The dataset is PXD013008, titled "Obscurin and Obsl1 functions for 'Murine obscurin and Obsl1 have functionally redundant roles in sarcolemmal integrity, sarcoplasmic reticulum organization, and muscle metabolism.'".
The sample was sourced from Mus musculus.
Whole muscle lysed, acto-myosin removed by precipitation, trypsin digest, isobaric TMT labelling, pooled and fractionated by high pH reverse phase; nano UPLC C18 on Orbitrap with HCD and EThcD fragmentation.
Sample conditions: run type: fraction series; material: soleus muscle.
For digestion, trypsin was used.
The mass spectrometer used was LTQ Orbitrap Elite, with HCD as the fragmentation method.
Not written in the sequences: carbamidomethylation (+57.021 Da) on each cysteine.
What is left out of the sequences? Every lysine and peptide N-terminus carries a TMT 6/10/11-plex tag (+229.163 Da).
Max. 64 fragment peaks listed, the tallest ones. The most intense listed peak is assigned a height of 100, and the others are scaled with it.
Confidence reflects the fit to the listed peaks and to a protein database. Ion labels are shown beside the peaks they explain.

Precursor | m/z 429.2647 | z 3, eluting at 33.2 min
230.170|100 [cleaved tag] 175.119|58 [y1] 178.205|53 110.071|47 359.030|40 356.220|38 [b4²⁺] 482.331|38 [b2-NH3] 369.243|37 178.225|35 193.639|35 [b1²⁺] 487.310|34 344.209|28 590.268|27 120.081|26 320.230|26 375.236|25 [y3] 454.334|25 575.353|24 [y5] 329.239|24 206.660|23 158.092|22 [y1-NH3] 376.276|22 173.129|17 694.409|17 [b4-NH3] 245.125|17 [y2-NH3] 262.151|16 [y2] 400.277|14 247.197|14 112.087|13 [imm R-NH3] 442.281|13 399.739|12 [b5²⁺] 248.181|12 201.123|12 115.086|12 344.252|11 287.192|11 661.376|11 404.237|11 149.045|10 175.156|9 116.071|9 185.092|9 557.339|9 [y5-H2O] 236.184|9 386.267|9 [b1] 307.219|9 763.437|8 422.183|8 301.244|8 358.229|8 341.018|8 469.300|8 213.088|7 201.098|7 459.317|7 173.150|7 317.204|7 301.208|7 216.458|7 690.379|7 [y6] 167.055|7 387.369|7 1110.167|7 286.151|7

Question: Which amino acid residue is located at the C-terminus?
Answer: That is arginine (R).

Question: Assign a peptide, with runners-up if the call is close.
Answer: RIPDSIISR (confident, 99%)